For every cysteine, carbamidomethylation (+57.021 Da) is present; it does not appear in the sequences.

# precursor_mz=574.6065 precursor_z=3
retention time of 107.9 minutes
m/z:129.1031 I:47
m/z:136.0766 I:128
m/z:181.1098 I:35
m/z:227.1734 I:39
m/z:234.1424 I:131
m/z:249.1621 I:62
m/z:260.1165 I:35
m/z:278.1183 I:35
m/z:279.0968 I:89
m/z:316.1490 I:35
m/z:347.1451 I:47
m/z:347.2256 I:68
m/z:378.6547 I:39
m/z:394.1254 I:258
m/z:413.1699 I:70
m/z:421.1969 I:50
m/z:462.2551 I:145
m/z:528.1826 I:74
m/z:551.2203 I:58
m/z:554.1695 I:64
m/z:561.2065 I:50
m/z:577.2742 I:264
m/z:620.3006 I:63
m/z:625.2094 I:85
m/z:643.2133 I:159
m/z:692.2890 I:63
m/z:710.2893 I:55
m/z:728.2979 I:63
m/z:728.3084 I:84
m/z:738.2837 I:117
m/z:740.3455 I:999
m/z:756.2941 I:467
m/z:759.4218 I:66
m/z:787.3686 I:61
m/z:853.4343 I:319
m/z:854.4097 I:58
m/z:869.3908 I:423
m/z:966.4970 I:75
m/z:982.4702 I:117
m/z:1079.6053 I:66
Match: DN[+0.9840]GM[+15.9949]HALIIYDDLSK
P(correct): 90%
Close rivals: DN[+0.9840]GMH[+15.9949]ALIIYDDLSK (5%)
Modified residues: deamidation on N2 and oxidation on M4; Theoretical neutral mass: 1720.7978 Da; Precursor mass error: -0.1 ppm; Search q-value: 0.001; Precursor neutral mass: 1720.798 Da; Stretches of unproven order: D1-A6, S14-K15
Marked peaks, taking the likeliest candidate:
| m/z | ion |
|---|---|
| 129.1031 | y1-H2O |
| 136.0766 | imm Y |
| 227.1734 | internal LI |
| 234.1424 | y2 |
| 279.0968 | internal YD |
| 316.1490 | internal DLS |
| 347.2256 | y3 |
| 378.6547 | b7^2+ |
| 394.1254 | internal YDD |
| 462.2551 | y4 |
| 554.1695 | b5-H2O |
| 577.2742 | y5 |
| 625.2094 | b6-H2O |
| 643.2133 | b6 |
| 728.2979 | a7 |
| 738.2837 | b7-H2O |
| 740.3455 | y6 |
| 756.2941 | b7 |
| 853.4343 | y7 |
| 869.3908 | b8 |
| 966.4970 | y8 |
| 982.4702 | b9 |
| 1079.6053 | y9 |

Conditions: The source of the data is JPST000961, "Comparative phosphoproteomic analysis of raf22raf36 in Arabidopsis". The sample is from Arabidopsis thaliana. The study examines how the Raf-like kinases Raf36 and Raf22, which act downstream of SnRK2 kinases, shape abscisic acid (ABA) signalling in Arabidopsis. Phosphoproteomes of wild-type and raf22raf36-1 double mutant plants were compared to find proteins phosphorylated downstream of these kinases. The protein sample was treated with trypsin for digestion. Mass spectrometer: TripleTOF 5600.